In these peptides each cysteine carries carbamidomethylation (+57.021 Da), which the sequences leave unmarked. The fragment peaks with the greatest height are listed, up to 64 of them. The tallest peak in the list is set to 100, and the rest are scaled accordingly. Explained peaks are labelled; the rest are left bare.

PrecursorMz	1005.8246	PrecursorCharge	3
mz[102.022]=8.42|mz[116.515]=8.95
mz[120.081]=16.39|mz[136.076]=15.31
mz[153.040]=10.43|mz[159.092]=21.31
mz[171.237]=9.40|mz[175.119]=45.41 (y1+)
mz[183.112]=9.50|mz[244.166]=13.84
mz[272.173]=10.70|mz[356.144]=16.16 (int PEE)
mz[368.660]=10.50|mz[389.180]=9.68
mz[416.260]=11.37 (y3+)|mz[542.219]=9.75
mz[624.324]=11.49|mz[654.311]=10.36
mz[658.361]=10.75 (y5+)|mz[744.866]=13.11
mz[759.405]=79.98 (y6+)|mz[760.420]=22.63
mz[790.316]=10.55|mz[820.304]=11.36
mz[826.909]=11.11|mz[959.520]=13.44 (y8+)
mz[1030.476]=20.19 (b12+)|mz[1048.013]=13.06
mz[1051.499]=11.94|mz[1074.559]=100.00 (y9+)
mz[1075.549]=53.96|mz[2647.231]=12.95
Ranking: {"GGTSDASAAAQLSPEELENIDSLTNQQLR": "90%"}
Mods: none; Theoretical neutral mass: 3014.4429 Da; Error: +3.0 ppm; Explained intensity: 47%; Bond coverage: 7 of 28; From protein: Proteasome regulatory ATPase subunit 5 (Tb07.22O10.660, Q57XL9); Protein positions: 18-46; Observed mass: 3014.452 Da; Order not fixed by the main ion series: G1-L12, S13-I20, S22-L23, N25-Q26, Q27-L28

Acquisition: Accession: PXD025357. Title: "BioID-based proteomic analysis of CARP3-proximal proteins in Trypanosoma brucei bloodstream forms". The sample material stems from Trypanosoma brucei. The study asks which proteins lie close to the flagellar tip protein CARP3, which is needed for social motility and tsetse fly salivary gland colonization in Trypanosoma brucei. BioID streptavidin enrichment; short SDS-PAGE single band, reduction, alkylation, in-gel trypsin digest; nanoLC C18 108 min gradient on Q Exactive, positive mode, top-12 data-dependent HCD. Sample conditions: material: cells; time: bloodstream form. The digestion used trypsin. Acquired on Q Exactive. Note that fragments of known charge are reported as if singly charged.